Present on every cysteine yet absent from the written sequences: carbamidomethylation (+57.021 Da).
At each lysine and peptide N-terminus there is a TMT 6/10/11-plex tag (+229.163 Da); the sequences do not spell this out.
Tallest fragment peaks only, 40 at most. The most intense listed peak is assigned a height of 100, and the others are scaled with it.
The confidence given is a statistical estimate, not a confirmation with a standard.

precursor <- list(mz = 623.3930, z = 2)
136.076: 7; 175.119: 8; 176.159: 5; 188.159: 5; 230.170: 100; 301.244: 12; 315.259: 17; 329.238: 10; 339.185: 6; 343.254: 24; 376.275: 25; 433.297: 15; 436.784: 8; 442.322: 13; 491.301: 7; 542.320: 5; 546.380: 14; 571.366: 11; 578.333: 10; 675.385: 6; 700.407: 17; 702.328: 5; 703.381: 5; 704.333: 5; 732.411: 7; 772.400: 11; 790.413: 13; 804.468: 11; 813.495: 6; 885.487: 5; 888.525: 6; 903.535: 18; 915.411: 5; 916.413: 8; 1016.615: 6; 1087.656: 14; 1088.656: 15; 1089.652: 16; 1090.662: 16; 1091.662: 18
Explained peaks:
376.275 → y1
433.297 → y2
546.380 → y3
804.468 → y5
903.535 → y6
343.254 → b1
442.322 → b2
571.366 → b3
700.407 → b4
813.495 → b5
315.259 → a1
230.170 → tag ion
Peptide candidates:
* IVEELGK - 0.50
* LVEELGK - 0.50

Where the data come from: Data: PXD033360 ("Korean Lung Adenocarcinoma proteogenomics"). organism=Homo sapiens. Conditions of this sample: material: lung tissue; clinical group: never-smoker lung adenocarcinoma without EGFR or ALK alteration; extract: tryptic peptides, high-pH reversed-phase fraction, global proteome; fraction: 12. Digestion: trypsin. Run on Q Exactive, fragmented with HCD.